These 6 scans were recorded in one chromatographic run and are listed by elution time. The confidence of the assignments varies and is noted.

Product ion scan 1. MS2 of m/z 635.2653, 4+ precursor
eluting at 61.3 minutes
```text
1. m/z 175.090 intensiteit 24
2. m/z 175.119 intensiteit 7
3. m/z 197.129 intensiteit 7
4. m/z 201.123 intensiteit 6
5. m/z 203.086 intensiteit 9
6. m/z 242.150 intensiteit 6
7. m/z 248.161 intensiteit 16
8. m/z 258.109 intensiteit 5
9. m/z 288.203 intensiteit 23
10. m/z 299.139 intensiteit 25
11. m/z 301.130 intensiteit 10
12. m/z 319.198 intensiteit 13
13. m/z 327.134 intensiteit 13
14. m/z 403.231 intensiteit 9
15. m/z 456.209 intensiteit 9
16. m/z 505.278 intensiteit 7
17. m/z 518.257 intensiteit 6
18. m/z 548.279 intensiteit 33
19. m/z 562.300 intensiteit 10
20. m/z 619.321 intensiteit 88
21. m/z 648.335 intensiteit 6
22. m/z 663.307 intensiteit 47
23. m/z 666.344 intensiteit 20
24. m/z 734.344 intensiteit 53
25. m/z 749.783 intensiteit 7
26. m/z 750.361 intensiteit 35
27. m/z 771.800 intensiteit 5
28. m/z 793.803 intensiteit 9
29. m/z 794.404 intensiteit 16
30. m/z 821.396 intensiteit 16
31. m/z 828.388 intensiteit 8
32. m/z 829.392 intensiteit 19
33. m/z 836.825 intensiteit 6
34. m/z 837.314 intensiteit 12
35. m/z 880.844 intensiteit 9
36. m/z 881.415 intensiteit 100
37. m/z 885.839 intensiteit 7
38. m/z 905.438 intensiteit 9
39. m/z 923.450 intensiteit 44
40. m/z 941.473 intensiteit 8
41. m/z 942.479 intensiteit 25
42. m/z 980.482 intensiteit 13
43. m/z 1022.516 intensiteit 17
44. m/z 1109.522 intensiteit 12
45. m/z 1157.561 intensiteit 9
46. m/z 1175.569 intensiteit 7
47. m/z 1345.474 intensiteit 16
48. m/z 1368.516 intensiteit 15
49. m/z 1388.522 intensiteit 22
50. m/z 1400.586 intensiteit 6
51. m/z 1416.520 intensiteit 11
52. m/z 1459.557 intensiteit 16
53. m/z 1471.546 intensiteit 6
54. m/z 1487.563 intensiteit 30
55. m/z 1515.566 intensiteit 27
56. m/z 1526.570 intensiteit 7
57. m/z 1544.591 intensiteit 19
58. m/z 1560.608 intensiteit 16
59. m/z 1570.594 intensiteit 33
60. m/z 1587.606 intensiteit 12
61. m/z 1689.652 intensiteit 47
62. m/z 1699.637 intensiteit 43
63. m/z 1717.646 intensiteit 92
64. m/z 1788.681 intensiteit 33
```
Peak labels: -
Possible identities: no peptide assigned
Several fragments fit a peptide of similar m/z: APADTPLQEVFADSQASR [z=3] - y1 175.119, b5 456.209, y5 548.279, y6 663.307, b7 666.344, y7 734.344, b8 794.404, y8 881.415, b9 923.450, y9 980.482, b10 1022.516, y10 1109.522

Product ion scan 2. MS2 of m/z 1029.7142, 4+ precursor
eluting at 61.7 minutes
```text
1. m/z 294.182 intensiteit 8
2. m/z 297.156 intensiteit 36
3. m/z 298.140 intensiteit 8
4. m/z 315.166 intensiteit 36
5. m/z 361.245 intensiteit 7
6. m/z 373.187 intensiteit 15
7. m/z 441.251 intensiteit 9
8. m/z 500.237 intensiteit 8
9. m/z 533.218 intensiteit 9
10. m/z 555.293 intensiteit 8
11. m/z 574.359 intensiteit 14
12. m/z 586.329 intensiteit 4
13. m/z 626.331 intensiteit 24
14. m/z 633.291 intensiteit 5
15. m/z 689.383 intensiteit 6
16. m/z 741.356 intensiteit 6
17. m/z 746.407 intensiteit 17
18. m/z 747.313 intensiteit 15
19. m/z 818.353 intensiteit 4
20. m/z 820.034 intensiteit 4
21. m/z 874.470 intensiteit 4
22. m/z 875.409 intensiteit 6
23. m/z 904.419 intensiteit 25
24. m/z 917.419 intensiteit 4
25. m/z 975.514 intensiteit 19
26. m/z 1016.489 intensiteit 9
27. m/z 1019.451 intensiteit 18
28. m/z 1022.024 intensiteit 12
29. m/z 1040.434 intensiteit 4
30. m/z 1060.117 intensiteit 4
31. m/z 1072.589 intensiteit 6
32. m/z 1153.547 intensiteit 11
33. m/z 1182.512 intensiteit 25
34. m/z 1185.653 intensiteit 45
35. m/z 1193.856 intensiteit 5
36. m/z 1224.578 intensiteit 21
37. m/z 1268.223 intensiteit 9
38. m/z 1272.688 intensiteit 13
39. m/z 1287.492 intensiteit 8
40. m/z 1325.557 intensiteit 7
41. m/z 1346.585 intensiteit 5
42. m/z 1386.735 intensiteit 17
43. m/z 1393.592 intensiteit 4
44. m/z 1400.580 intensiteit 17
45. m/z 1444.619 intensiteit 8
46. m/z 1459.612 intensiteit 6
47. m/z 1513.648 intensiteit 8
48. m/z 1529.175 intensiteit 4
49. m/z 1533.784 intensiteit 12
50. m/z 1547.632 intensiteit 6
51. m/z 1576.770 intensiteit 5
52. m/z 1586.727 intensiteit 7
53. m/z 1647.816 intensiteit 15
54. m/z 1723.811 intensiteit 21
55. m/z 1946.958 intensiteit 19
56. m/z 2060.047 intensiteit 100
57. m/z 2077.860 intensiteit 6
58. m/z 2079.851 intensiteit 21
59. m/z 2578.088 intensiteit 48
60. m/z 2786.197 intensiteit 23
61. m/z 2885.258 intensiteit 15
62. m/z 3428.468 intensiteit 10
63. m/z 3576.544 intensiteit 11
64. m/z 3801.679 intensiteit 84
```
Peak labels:
mz,ion
294.182,y2
441.251,y3
555.293,y4
626.331,y5
741.356,y6
904.419,y7
1019.451,y8
1182.512,y9
1459.612,y11
2578.088,y21
2786.197,y23
1393.592,y23++
2885.258,y24
3576.544,y30
3801.679,y32
315.166,b3
297.156,b3-H2O
298.140,b3-NH3
373.187,int. PQF
500.237,int. PHGAH
533.218,int. PQFC(+57.02)
747.313,int. PQFC(+57.02)VD
Possible identities:
1. NSIPQFC(+57.02)VDAVVHAPHGAHPAQC(+57.02)YNYYDYDANFFK 0.90
Modified residues: carbamidomethylation on C7 and carbamidomethylation on C23 | Chemical formula: C187H255N49O54S2 | Mass error: +3.0 ppm | Source protein: CoA transferase subunit A (FUT82_03415, A0AAE6M768) | Position in protein: 229-263 | Residues whose order the peaks leave open: N1-I3, P4-Q5, F6-V11, H13-A14, P15-Y24, N25-Y26, F34-K35

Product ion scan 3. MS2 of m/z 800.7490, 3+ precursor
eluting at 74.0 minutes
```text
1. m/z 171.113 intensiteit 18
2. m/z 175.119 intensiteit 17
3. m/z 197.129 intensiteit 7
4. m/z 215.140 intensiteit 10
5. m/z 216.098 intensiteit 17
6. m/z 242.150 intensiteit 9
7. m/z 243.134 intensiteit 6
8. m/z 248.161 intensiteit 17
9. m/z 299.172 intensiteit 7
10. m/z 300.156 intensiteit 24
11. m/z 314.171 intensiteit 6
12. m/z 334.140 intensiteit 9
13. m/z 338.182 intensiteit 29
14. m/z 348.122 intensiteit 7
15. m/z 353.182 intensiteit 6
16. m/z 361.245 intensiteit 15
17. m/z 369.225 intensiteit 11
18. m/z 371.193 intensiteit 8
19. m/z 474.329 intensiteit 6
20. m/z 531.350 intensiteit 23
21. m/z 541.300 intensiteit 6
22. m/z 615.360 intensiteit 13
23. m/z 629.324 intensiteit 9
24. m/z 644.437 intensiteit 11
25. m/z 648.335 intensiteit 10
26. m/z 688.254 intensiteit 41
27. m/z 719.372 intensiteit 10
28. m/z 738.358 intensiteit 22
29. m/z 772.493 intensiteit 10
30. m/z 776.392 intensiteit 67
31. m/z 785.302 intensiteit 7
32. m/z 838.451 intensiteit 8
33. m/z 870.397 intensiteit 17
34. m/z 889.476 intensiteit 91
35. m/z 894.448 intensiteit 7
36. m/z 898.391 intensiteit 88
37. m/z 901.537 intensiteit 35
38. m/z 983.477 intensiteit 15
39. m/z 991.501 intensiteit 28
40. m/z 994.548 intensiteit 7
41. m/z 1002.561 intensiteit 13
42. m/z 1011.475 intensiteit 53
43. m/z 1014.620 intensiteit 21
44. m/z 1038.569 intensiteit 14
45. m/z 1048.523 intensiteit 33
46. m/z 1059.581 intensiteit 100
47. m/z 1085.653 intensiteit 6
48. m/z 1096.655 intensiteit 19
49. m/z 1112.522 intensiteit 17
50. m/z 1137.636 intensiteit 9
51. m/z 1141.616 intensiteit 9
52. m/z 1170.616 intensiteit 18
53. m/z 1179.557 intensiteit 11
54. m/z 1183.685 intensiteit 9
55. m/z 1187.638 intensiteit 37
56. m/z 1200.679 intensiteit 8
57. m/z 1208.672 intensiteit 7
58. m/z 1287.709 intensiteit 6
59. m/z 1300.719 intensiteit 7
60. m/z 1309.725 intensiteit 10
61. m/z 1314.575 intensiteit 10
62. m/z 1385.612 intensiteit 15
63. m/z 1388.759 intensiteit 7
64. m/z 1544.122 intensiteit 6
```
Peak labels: -
Possible identities: unknown
Several fragments fit a peptide of similar m/z: VAELQGILGASATVDR [z=2] - b2 171.113, y1 175.119, b3 300.156, b5 541.300, y6 648.335, y7 719.372, y8 776.392, y9 889.476, y10 1002.561, y11 1059.581, y12 1187.638, y13 1300.719

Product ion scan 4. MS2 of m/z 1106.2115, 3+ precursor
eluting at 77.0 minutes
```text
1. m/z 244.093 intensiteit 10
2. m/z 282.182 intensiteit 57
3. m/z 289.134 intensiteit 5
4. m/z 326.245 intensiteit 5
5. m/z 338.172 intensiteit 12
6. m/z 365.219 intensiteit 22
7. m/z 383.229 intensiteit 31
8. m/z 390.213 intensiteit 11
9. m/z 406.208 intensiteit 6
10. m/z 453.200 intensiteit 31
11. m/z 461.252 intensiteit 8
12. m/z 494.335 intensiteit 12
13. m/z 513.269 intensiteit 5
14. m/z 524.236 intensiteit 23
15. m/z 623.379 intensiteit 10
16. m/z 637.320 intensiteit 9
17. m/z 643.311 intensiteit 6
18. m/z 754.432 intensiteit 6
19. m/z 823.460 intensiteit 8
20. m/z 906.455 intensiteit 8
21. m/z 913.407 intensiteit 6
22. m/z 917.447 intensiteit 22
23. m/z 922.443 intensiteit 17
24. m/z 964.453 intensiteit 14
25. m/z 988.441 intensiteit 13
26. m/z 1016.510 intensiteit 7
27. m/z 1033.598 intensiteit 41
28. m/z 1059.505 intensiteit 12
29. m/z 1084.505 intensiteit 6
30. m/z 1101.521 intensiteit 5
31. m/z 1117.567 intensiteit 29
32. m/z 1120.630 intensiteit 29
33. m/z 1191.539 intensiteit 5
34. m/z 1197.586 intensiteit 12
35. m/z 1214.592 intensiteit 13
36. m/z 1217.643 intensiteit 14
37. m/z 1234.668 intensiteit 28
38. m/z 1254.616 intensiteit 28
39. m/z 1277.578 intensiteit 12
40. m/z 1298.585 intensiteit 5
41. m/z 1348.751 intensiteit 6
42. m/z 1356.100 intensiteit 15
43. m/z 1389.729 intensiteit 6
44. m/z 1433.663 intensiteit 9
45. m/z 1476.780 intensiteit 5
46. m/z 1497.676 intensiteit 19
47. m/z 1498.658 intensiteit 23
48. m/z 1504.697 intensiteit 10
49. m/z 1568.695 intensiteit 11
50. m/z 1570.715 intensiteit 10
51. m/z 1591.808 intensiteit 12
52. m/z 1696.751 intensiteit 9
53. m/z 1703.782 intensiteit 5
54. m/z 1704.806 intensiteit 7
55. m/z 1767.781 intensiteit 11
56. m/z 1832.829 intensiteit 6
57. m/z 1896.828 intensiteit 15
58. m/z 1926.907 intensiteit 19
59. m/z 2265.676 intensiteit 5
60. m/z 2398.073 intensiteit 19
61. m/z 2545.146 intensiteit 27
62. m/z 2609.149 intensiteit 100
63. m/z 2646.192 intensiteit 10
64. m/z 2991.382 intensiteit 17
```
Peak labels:
mz,ion
390.213,y3
461.252,y4
922.443,y9
1059.505,y10
1277.578,y12
1497.676,y14
1568.695,y15
1696.751,y16
1767.781,y17
1896.828,y18
2609.149,y24
2991.382,y28
326.245,b3
494.335,b5
1433.663,y14-CH4SO
1504.697,y15-CH4SO
1832.829,y18-CH4SO
2545.146,y24-CH4SO
2646.192,y25-CH4SO
282.182,int. IPA
383.229,int. PAIT
Possible identities:
1. VLIPAITPDWNSLEAQAGYSMHSGGM(+15.99)LAGWK 0.90
Modified residues: oxidation on M26 | Chemical formula: C149H226N38O44S2 | Mass error: +2.1 ppm | Source protein: NAD(P)-dependent alcohol dehydrogenase (adh, A0A0B7H1Q9) | Position in protein: 81-111 | Residues whose order the peaks leave open: V1-I3, P4-A5, I6-T7, P8-L13, G18-Y19, S20-M21, S23-L27, G29-K31

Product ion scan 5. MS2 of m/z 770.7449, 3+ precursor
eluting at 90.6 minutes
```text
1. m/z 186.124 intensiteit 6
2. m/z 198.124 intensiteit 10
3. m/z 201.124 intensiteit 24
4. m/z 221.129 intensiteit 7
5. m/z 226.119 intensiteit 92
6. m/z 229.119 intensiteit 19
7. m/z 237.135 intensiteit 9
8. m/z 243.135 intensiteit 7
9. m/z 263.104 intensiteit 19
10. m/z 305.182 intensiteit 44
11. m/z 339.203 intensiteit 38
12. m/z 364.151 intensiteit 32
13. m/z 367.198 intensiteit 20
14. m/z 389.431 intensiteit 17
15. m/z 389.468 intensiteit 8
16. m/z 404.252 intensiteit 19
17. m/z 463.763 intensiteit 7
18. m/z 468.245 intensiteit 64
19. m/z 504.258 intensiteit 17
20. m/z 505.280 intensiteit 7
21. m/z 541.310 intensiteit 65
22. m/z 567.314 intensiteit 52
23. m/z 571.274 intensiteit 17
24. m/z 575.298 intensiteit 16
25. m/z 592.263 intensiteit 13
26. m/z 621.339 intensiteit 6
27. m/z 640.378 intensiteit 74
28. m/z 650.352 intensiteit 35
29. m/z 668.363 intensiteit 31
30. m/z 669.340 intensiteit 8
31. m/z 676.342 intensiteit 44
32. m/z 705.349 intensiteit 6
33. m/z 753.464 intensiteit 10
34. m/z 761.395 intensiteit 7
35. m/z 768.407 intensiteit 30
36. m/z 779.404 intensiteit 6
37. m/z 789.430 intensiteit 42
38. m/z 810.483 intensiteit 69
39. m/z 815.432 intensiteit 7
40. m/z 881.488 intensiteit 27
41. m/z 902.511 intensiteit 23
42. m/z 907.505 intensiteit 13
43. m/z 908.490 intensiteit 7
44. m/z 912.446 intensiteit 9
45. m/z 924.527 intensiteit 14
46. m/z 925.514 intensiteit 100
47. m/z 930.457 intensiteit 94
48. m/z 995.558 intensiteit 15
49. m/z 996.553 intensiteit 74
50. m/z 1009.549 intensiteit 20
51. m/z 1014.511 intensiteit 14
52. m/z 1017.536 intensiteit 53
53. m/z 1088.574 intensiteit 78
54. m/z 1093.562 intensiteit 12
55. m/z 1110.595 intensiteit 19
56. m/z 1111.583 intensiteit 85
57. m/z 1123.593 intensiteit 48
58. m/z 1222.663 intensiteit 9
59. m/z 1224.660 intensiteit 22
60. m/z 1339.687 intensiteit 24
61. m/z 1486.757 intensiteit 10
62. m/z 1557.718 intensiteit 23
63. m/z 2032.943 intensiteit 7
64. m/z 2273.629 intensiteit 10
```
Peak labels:
mz,ion
367.198,y3
504.258,y4
575.298,y5
676.342,y6
789.430,y7
902.511,y8
1017.536,y9
1088.574,y10
669.340,b6
768.407,b7
881.488,b8
1009.549,b9
505.280,b9++
1123.593,b10
1222.663,b11
Possible identities:
1. SPTVFHVIQNVADILTAHGYK 0.99
Modified residues: none | Chemical formula: C106H164N28O30 | Mass error: -1.7 ppm | Source protein: M18 family aminopeptidase (apeB, A0A0B7GVI8) | Position in protein: 14-34 | Residues whose order the peaks leave open: S1-H6, G19-K21

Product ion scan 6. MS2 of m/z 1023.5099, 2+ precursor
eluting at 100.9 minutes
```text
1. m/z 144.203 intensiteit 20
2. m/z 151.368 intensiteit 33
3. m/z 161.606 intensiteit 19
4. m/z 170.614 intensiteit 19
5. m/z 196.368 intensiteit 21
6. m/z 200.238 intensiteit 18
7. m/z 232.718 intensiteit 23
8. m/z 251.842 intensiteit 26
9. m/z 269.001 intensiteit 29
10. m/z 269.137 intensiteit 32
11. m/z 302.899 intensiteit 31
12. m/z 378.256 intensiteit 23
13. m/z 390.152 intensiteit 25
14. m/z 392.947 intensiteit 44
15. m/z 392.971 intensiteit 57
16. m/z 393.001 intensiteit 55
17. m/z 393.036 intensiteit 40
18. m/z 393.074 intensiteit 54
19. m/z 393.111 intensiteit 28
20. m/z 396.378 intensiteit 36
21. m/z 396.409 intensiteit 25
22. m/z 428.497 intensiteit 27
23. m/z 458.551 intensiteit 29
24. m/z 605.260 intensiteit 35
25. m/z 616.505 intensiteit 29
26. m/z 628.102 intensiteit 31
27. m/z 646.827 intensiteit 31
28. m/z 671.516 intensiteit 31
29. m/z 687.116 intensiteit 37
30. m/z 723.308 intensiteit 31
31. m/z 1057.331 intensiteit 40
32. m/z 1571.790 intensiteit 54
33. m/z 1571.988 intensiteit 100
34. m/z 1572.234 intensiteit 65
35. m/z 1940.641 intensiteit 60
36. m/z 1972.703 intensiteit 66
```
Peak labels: -
Possible identities: none found

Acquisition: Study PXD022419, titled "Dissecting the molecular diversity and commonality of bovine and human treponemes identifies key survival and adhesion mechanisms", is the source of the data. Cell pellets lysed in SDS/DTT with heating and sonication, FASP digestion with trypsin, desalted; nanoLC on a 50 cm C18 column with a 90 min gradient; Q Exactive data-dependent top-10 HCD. Experimental condition: organism: Treponema phagedenis; material: cell pellet. The proteins had been digested by trypsin. Instrument used: Q Exactive.